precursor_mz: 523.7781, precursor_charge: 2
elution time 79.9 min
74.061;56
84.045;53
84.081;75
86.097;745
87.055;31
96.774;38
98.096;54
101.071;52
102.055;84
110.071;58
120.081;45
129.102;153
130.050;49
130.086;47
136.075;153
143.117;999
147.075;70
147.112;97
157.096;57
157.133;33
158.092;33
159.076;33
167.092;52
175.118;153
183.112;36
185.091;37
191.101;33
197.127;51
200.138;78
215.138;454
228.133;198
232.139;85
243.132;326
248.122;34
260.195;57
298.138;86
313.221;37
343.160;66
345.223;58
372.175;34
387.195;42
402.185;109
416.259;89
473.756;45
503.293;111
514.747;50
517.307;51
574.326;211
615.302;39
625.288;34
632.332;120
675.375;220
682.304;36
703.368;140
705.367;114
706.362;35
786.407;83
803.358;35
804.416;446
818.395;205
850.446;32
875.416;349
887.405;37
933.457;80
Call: LEETGTALGR, probability 99%
Mods: none; Molecular formula: C43H75N13O17; Theoretical neutral mass: 1045.5404 Da; Share of listed intensity explained: 43%; Bonds covered: 9 of 9; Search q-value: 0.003; Observed mass: 1045.542 Da
Interpreted peaks:
y1 175.118
y2 232.139
y3 345.223
y4 416.259
y5 517.307
y6 574.326
y7 675.375
y8 804.416
y9 933.457
b2 243.132
b3 372.175
y1-NH3 158.092
y8-H2O 786.407
a2 215.138
internal TG 159.076
immonium T 74.061
immonium E-H2O 84.045
immonium L/I 86.097
immonium E 102.055

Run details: The digest was prepared with trypsin. Data were collected with HCD fragmentation on Q Exactive.